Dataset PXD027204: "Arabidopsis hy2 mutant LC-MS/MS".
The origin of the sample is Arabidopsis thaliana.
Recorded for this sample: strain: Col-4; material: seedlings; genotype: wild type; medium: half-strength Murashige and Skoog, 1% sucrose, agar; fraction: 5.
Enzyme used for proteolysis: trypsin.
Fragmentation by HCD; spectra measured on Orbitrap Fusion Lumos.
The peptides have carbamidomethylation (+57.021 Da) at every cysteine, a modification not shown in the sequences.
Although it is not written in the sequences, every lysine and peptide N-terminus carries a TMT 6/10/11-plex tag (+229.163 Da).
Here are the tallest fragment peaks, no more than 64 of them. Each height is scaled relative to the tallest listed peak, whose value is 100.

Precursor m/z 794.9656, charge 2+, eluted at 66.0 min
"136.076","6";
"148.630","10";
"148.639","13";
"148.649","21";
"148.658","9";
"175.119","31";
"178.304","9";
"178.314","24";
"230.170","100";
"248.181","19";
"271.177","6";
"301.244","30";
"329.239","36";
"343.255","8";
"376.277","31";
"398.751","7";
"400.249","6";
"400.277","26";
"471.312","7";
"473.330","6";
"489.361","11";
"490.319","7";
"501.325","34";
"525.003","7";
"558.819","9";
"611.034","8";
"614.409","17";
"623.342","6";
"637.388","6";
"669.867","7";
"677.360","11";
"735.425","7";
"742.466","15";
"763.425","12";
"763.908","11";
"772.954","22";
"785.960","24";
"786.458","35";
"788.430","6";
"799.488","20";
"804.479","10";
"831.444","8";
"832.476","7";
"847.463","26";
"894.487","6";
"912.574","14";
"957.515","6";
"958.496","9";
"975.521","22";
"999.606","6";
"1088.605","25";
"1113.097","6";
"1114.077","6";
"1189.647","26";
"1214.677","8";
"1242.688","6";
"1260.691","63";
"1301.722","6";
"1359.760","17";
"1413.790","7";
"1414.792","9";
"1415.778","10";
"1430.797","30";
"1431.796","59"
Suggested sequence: VATIQGLSGTGSLR - 99%
Calculated mass: 1587.9147 Da; Error: +1.2 ppm; Bonds covered: 10 of 13; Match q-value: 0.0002; Residues whose order the peaks leave open: G9-S12
Labelled peaks:
"136.076","6" ?;
"148.630","10" ?;
"148.639","13" ?;
"148.649","21" ?;
"148.658","9" ?;
"175.119","31" y1;
"178.304","9" ?;
"178.314","24" ?;
"230.170","100" cleaved tag;
"248.181","19" ?;
"271.177","6" y2-NH3;
"301.244","30" a1;
"329.239","36" b1;
"343.255","8" ?;
"376.277","31" ?;
"398.751","7" ?;
"400.249","6" ?;
"400.277","26" b2;
"471.312","7" ?;
"473.330","6" a3;
"489.361","11" ?;
"490.319","7" ?;
"501.325","34" b3;
"525.003","7" ?;
"558.819","9" ?;
"611.034","8" ?;
"614.409","17" b4;
"623.342","6" ?;
"637.388","6" ?;
"669.867","7" ?;
"677.360","11" y7;
"735.425","7" ?;
"742.466","15" b5;
"763.425","12" ?;
"763.908","11" ?;
"772.954","22" ?;
"785.960","24" precursor-H2O^2;
"786.458","35" precursor-NH3^2;
"788.430","6" ?;
"799.488","20" b6;
"804.479","10" ?;
"831.444","8" ?;
"832.476","7" ?;
"847.463","26" y9;
"894.487","6" ?;
"912.574","14" b7;
"957.515","6" y10-H2O;
"958.496","9" y10-NH3;
"975.521","22" y10;
"999.606","6" b8;
"1088.605","25" y11;
"1113.097","6" ?;
"1114.077","6" ?;
"1189.647","26" y12;
"1214.677","8" ?;
"1242.688","6" y13-H2O;
"1260.691","63" y13;
"1301.722","6" b12;
"1359.760","17" ?;
"1413.790","7" ?;
"1414.792","9" ?;
"1415.778","10" ?;
"1430.797","30" ?;
"1431.796","59" ?